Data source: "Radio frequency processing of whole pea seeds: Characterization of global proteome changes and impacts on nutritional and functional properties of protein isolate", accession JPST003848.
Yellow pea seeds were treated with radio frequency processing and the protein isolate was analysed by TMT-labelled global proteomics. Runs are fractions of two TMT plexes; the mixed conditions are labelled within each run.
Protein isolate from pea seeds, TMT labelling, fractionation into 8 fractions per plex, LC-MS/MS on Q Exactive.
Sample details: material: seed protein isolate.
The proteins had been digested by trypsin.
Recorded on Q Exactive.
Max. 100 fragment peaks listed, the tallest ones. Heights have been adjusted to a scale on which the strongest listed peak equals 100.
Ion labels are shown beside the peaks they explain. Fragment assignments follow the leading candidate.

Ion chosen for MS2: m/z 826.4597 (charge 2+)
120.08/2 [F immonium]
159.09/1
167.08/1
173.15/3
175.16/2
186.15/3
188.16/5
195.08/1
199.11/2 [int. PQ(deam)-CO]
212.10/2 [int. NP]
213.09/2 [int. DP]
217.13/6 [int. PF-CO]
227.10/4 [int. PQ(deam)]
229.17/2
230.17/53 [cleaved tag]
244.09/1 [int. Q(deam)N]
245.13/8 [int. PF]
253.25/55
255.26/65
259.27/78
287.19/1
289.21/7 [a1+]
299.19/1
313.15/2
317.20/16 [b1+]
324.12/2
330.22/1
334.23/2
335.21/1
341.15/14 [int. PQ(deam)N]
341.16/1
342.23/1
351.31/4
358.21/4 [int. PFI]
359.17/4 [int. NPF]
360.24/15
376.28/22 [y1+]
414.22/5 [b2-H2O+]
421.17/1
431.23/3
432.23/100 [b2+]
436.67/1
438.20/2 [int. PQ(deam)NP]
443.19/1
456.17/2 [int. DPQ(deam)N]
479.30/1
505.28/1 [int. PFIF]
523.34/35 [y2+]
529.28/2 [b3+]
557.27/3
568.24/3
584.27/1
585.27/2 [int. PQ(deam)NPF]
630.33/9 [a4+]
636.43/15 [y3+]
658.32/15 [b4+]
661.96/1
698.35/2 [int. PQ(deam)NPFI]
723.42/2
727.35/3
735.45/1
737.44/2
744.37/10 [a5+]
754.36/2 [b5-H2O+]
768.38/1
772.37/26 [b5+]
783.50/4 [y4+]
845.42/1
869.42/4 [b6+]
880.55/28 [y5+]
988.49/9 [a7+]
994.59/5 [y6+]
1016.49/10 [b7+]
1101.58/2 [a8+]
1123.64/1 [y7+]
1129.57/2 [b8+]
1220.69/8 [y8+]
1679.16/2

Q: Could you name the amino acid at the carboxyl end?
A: K = lysine.

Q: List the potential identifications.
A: (tmt)-SDPQ(deam)NPFIFK(tmt), 0.99